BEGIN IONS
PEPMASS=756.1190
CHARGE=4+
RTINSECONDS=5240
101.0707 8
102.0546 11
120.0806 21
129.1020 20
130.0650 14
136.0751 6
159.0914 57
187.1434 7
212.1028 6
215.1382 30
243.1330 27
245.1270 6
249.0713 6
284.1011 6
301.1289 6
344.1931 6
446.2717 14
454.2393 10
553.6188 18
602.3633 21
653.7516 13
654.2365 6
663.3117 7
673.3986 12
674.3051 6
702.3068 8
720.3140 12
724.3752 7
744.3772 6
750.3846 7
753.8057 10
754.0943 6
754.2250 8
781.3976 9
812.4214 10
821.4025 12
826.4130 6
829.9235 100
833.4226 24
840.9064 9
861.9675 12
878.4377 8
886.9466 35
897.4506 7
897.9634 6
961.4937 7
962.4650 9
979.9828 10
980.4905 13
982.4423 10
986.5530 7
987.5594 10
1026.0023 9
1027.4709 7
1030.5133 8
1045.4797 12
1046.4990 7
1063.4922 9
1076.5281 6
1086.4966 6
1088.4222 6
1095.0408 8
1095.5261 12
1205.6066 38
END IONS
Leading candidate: IESEGGFIETWNPNNKPFQC(cam)AGVALSR
Match confidence: almost certain, 99%
Mass error: +0.6 ppm; Bonds covered: 15 of 26; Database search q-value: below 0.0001; Neutral mass: 3020.447 Da
What each peak is: {"imm. Q": 101.0707, "imm. E": 102.0546, "imm. F": 120.0806, "imm. W": 159.0914, "internal-NP": 212.1028, "a_2+": 215.1382, "b_2+": 243.1330, "y_2-NH3+": 245.1270, "internal-WN": 301.1289, "y_4+": 446.2717, "internal-PNNK": 454.2393, "y_15+++": 553.6188, "y_6+": 602.3633, "y_7+": 673.3986, "b_7-H2O+": 702.3068, "b_7+": 720.3140, "y_13++": 724.3752, "y_14++": 781.3976, "y_15-NH3++": 821.4025, "y_15++": 829.9235, "y_8+": 833.4226, "y_16-NH3++": 878.4377, "y_16++": 886.9466, "y_9+": 961.4937, "y_17++": 979.9828, "y_17++ iso1": 980.4905, "y_18++": 1030.5133, "b_10-H2O+": 1045.4797, "b_10+": 1063.4922, "b_19-NH3++": 1086.4966, "y_19++": 1095.0408, "y_11+": 1205.6066}

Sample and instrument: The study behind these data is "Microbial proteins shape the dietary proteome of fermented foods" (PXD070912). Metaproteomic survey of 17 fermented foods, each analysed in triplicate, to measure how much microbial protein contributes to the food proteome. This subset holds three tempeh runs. The sample: material: tempeh; extract: SDS lysate, S-Trap tryptic peptides. Proteolytic enzyme: trypsin. The peptide ions were fragmented by HCD; the mass spectrometer was Orbitrap Exploris 480.